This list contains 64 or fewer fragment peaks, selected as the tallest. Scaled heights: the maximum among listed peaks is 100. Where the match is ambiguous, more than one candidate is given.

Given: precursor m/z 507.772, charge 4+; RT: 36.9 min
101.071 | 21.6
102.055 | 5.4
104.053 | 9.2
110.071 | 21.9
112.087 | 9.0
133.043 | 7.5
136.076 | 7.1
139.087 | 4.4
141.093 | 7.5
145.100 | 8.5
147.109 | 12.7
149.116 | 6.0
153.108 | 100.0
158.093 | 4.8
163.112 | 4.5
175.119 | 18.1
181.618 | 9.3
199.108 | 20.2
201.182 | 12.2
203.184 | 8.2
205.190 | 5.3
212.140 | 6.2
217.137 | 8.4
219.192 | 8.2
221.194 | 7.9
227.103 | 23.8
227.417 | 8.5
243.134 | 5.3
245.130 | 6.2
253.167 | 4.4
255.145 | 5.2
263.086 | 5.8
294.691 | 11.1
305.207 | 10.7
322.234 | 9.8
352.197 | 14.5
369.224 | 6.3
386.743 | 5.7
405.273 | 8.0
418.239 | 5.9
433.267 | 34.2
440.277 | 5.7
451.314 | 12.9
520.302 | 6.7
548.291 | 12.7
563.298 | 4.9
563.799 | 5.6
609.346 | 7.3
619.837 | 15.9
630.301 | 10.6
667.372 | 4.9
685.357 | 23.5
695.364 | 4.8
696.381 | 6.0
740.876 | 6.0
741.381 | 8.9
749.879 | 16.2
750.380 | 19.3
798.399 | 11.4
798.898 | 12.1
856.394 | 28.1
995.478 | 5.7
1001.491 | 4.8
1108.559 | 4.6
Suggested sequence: [iTRAQ8plex]-QPEMLLRPESC[Propionamide]PPR
Match confidence: 75%
Neutral mass: 2027.059 Da
Peak assignments:
175.119	y1
369.224	y3
630.301	y5
856.394	y7
563.298	y9++
619.837	y10++
685.357	y11++
749.879	y12++
798.399	y13++
433.267	b1
158.093	y1-NH3
255.145	y2-NH3
352.197	y3-NH3
995.478	y8-NH3
1108.559	y9-NH3
740.876	y12-H2O++
405.273	a1
101.071	Imm-Q
102.055	Imm-E
104.053	Imm-M
112.087	Imm-R-NH3
563.799	y9++ isotope
741.381	y12-H2O++ isotope
750.380	y12++ isotope
798.898	y13++ isotope

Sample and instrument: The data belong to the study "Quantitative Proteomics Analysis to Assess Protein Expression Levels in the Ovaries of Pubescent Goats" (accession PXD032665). Sample species: Capra hircus. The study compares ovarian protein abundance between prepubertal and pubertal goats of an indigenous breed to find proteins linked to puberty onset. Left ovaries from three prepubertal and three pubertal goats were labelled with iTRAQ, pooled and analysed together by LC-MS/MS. Experimental condition: strain: Anhui white goat; material: ovary; itraq mix: prepubertal and pubertal ovaries. The digest was prepared with trypsin. What were the spectra measured on? Q Exactive HF.